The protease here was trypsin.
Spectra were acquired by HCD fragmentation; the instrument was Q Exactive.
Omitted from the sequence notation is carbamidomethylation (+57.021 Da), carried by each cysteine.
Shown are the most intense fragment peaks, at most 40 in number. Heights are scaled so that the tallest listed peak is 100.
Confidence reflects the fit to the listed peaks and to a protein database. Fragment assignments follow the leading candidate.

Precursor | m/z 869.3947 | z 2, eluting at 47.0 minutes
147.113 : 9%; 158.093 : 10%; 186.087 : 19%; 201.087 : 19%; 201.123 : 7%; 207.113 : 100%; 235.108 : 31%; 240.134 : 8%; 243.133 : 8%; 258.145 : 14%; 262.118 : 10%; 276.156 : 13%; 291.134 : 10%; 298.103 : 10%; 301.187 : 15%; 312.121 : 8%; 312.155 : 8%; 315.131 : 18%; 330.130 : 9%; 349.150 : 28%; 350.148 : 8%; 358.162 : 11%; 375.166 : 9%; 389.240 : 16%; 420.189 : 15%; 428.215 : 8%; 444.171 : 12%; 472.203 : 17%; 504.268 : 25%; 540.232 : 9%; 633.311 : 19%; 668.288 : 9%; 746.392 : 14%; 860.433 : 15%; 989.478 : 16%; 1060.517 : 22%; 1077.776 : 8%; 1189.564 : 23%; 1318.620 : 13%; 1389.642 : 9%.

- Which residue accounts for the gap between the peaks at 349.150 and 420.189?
  Measured gap 71.039 versus residue mass 71.037: a match to alanine (A).

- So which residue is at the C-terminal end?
  K = lysine.

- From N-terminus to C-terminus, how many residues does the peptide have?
  15 residues.

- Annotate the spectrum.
  147.11 is y_1, 158.09 is int(NA-CO), 186.09 is int(NA), 201.09 is int(AE), 207.11 is a_2, 235.11 is b_2, 243.13 is int(LE), 258.15 is y_2-H2O, 262.12 is int(FN), 276.16 is y_2, 312.12 is int(AEE-H2O), 315.13 is int(NAE), 330.13 is int(AEE), 349.15 is b_3, 358.16 is int(LED), 389.24 is y_3, 420.19 is b_4, 428.22 is int(AENL), 444.17 is int(NAEE), 472.20 is int(NLED), 504.27 is y_4, 633.31 is y_5, 746.39 is y_6, 860.43 is y_7, 989.48 is y_8, 1060.52 is y_9, 1189.56 is y_10, 1318.62 is y_11, 1389.64 is y_12

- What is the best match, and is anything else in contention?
  SFNAEEAENLEDIEK
Match probability: 0.99

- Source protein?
  Protein PBDC1 (MMYC01_208457, A0A175VSW5), residues 8 to 22.

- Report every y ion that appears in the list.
  y1, y2, y3, y4, y5, y6, y7, y8, y9, y10, y11 and y12.

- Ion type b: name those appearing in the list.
  b2, b3 and b4.